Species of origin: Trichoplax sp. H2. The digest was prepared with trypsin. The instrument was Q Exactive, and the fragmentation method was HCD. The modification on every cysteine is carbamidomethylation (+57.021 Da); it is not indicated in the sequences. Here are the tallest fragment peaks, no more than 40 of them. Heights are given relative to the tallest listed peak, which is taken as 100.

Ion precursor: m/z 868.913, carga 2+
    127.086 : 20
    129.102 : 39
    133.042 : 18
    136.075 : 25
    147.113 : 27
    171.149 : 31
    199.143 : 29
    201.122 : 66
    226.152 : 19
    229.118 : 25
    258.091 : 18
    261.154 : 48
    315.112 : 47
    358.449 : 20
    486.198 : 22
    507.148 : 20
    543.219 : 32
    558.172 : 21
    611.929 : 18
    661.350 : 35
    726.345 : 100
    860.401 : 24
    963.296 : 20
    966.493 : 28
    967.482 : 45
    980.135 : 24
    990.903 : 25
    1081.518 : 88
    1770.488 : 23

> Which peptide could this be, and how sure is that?
DLGPCLDGFTSAELNK [99%]

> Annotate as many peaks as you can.
726.345	y13(2+)
1081.518	y10
201.122	a2
261.154	y2
315.112	internal GPC
129.102	y1-H2O
661.350	y6
543.219	b5
966.493	y9
147.113	y1
229.118	b2
860.401	p-NH3(2+)
486.198	internal PCLD
258.091	internal PC
133.042	imm(C(cam))

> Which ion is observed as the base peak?
What appears at m/z 726.345 is y13(2+), namely the last 13 residues (PCLDGFTSAELNK), charge 2+.